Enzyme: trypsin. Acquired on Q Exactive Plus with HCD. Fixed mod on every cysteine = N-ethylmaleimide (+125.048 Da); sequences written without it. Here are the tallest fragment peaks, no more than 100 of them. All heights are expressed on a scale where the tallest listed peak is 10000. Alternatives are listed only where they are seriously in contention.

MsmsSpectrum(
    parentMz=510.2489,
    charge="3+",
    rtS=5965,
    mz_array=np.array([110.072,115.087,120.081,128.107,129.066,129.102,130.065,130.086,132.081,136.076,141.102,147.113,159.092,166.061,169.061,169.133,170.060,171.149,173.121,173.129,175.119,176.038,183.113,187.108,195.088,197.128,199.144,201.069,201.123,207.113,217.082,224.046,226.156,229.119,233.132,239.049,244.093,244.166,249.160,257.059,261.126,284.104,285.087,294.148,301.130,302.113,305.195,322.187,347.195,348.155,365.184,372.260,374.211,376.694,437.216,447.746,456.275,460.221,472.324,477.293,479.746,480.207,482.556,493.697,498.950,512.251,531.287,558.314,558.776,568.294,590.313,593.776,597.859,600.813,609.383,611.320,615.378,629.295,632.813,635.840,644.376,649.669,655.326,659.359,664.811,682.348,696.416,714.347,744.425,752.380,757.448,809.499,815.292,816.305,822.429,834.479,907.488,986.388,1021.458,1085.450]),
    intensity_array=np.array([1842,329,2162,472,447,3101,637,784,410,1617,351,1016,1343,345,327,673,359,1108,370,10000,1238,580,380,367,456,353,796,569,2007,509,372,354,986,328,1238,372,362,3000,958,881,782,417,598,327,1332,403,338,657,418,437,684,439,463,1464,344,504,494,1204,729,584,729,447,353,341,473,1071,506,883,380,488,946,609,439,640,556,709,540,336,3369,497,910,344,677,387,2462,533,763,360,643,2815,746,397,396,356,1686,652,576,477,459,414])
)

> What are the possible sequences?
{"TVAACHM(ox)ALM(ox)VPK": 0.99}

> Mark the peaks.
110.072: Imm-H | 129.102: y1-H2O | 130.086: y1-NH3 | 147.113: y1 | 173.129: a2 | 183.113: b2-H2O | 201.123: b2 | 226.156: y2-H2O | 244.166: y2 | 447.746: y8-CH4SO++ | 479.746: y8++ | 593.776: y9++ | 629.295: y10++ | 632.813: y11-CH4SO++ | 664.811: y11++ | 682.348: y12-CH4SO++ | 714.347: y12++ | 1021.458: b9-H2O

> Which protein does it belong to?
Kazachoc, isoform G (kcc, A0A0B4LGD3), residues 776 to 788.

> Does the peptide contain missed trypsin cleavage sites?
Missed sites: 0.

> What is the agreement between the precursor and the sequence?
Since the calculated m/z is 510.2489, the error works out to +0.1 ppm.

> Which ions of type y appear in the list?
y1, y2, y8, y9, y10, y11 and y12.